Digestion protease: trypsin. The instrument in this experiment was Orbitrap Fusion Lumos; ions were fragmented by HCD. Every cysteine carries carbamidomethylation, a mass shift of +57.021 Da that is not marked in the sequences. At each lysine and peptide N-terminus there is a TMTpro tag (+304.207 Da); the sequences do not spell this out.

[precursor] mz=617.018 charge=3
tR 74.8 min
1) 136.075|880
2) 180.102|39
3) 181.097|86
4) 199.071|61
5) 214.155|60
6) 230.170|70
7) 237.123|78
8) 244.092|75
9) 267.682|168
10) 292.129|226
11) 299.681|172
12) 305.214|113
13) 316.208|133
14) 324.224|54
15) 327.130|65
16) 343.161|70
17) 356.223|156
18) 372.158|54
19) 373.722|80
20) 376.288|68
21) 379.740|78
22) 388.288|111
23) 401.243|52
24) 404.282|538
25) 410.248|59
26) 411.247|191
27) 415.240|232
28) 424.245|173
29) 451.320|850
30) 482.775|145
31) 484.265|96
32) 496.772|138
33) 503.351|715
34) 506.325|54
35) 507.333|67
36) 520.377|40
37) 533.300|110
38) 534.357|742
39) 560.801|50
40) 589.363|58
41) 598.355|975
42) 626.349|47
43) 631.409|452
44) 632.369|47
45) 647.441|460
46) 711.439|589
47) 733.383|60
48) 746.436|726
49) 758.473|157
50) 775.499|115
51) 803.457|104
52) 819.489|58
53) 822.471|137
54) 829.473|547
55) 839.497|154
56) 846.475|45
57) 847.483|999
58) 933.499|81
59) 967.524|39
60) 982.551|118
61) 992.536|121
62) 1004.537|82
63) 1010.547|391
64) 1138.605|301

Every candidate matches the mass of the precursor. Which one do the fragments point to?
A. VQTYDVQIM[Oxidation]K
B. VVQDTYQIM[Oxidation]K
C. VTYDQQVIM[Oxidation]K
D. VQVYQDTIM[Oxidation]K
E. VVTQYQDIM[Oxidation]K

B
Tally of matched b and y ions: 9 for A, 13 for B, 7 for C, 8 for D and 8 for E.

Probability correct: 99%
What each peak is:
Y immonium	136.075
internal QD	244.092
y_2-CH4SO++	267.682
internal YQ	292.129
y_2++	299.681
cleaved tag	305.214
y_3-CH4SO++	324.224
internal VQD	343.161
y_3++	356.223
a_1+	376.288
b_1+	404.282
y_1+	451.320
b_2+	503.351
y_2-CH4SO+	534.357
y_2+	598.355
b_3+	631.409
y_3-CH4SO+	647.441
y_3+	711.439
b_4+	746.436
y_4-CH4SO+	775.499
a_5+	819.489
y_4-NH3+	822.471
b_5-H2O+	829.473
y_4+	839.497
b_5+	847.483
a_6+	982.551
b_6-H2O+	992.536
b_6+	1010.547
b_7+	1138.605